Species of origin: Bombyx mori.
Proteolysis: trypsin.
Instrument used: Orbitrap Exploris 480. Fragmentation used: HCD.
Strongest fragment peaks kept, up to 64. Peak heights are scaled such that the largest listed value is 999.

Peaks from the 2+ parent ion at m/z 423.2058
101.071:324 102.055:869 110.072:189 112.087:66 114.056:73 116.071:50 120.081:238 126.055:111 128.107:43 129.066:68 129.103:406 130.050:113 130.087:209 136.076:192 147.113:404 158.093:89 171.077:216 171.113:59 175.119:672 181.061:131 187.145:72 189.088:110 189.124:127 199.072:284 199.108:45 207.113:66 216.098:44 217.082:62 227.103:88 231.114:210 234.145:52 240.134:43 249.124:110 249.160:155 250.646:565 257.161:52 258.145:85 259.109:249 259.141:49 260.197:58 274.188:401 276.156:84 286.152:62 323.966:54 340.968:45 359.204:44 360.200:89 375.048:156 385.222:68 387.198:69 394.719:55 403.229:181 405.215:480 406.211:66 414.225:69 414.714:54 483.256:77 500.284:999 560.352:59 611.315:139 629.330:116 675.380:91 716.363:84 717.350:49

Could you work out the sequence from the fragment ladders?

The neutral mass of the precursor (m/z 423.2058, 2+) is 844.397 Da.

y series, C-terminal residue first, counted from water plus a proton (19.018):
y1 175.119: +156.101 = R
y2 274.188: +99.069 = V
y3 403.229: +129.041 = E
y4 500.284: +97.055 = P
y5 629.330: +129.046 = E
y6 716.363: +87.033 = S
From the final y ion to the full peptide (MH+): 129.04 = E

The matched peptide reads ESEPEVR and has a calculated mass of 844.393 Da.

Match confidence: 0.99
Fragment annotation: 500.284 y4; 102.055 a1; 175.119 y1; 250.646 y4²⁺; 274.188 y2; 199.072 b2-H2O; 403.229 y3; 611.315 y5-H2O; 629.330 y5; 189.088 a2; 158.093 y1-NH3; 227.103 internal-EP; 716.363 y6; 483.256 y4-NH3; 385.222 y3-H2O; 112.087 imm. R-NH3; 217.082 b2; 257.161 y2-NH3; 199.108 internal-EP-CO